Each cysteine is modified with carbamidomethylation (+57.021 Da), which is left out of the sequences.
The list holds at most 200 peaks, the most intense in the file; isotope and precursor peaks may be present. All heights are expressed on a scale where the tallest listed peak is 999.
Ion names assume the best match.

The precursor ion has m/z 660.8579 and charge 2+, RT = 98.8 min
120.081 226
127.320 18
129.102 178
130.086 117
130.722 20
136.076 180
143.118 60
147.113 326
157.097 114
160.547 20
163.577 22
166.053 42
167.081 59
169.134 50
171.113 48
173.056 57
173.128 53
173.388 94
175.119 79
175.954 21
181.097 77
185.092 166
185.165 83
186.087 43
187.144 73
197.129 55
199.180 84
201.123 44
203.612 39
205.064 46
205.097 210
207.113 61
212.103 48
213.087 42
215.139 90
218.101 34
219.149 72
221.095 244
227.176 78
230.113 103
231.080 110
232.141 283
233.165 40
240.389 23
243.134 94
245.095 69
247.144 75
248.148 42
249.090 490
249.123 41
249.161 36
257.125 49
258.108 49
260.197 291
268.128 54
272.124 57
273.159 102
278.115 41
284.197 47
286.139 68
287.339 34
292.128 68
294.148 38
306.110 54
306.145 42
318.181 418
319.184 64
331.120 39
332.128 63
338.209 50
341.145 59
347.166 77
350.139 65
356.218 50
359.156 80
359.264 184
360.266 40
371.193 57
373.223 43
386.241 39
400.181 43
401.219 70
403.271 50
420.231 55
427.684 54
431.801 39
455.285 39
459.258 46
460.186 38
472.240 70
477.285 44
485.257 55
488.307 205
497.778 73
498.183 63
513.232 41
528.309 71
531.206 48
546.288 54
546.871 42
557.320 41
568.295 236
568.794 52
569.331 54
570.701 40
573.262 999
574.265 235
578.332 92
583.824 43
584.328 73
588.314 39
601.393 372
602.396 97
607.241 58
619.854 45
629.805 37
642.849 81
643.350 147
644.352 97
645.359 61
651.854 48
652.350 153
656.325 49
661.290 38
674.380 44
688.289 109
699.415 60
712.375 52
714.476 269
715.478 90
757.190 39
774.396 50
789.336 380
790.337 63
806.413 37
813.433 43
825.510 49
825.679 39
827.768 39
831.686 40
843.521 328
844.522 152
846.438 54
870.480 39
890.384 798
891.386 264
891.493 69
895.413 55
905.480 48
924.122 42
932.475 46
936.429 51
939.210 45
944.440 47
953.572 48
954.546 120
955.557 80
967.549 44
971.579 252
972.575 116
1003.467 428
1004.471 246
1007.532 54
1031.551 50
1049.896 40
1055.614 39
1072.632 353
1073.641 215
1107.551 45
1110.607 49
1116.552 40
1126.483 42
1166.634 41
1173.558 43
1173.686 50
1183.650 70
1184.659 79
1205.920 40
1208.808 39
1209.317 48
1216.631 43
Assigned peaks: 147.113 [y1 +K] | 260.197 [y2 +I] | 359.264 [y3 +V] | 488.307 [y4 +E] | 601.393 [y5 +I] | 714.476 [y6 +I] | 843.521 [y7 +E] | 971.579 [y8 +Q] | 1072.632 [y9 +T] | 1173.686 [y10 +T] | 249.090 [b2 +M[+15.9949]T] | 350.139 [b3 +T] | 607.241 [b5 +QE] | 129.102 [y1-H2O] | 130.086 [y1-NH3] | 825.510 [y7-H2O] | 953.572 [y8-H2O] | 954.546 [y8-NH3] | 477.285 [y8-H2O++] | 528.309 [y9-NH3++] | 578.332 [y10-H2O++] | 185.092 [b2-CH4SO] | 231.080 [b2-H2O] | 286.139 [b3-CH4SO] | 332.128 [b3-H2O] | 460.186 [b4-H2O] | 656.325 [b6-CH4SO] | 944.440 [b8-H2O] | 1110.607 [b10-CH4SO] | 221.095 [a2] | 651.854 [precursor-H2O++] | 652.350 [precursor-NH3++] | 338.209 [internal-EII-H2O] | 341.145 [internal-TQE-H2O] | 356.218 [internal-EII] | 359.156 [internal-TQE] | 371.193 [internal-QEI] | 455.285 [internal-IIEV] | 472.240 [internal-TQEI] | 360.266 [y3 isotope] | 602.396 [y5 isotope] | 715.478 [y6 isotope] | 844.522 [y7 isotope] | 955.557 [y8-NH3 isotope] | 972.575 [y8 isotope] | 1073.641 [y9 isotope]
Candidate peptides:
#1 M[+15.9949]TTQEIIEVIK - 0.99
Chemical formula: C57H101N13O20S
Theoretical neutral mass: 1319.7007 Da
Error: +0.4 ppm
Intensity explained: 35%
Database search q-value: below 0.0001

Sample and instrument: Conditions of this sample: organism: human gut microbiota; material: fecal microbes (stool). The digest was prepared with trypsin. MS/MS on Orbitrap Fusion, fragmentation by HCD.